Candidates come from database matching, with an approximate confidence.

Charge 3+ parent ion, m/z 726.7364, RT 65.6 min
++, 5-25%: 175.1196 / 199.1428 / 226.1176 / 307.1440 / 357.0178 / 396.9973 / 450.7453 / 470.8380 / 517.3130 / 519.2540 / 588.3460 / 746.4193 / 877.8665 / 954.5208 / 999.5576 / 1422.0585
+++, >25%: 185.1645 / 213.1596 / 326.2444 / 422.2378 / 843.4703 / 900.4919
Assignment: LVILGSGQEGPQVGPSAAQTLR, good
Mods: none
Chemical formula: C94H160N28O31
Theoretical neutral mass: 2177.1804 Da
Precursor error: +3.2 ppm
Share of listed intensity explained: 83%
Taxon: Mus musculus
Measured neutral mass: 2177.187 Da
Assignments: y1 175.1196 | a2 185.1645 | b2 213.1596 | int. PQ 226.1176 | b3 326.2444 | y8++ 422.2378 | y9++ 450.7453 | y4 517.3130 | y5 588.3460 | y7 746.4193 | y8 843.4703 | y9 900.4919 | b10 954.5208 | y10 999.5576

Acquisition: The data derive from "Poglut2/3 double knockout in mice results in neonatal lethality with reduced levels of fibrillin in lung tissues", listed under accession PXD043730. Sample: Mus musculus. The digestion used trypsin. Instrument used: Q Exactive. Fragmentation used: HCD.